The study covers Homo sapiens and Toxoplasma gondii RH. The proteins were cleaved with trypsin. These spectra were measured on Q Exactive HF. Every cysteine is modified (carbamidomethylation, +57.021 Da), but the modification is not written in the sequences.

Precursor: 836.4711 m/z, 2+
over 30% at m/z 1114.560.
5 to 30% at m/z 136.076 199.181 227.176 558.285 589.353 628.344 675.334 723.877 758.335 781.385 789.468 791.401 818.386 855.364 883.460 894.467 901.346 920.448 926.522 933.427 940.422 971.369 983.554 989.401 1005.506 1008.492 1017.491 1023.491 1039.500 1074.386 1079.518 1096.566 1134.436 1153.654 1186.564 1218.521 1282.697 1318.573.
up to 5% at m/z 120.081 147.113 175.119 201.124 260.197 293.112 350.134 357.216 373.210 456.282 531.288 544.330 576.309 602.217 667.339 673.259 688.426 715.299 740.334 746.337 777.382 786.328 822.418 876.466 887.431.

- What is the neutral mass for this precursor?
  1670.928 Da = 2 × (m/z − 1.00728).

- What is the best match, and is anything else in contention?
  LLYEGLGHTVTVEIK
Reliability: 0.99
Not ruled out: none found

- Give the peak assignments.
  y9 at 983.554; y11 at 1153.654; y12 at 1282.697; y8 at 926.522; y7 at 789.468; b5-H2O at 558.285; b8 at 883.460; Y immonium at 136.076; y5 at 589.353; a2 at 199.181; b2 at 227.176; y2 at 260.197; y6 at 688.426; b5 at 576.309; int. YEG at 350.134; y1 at 147.113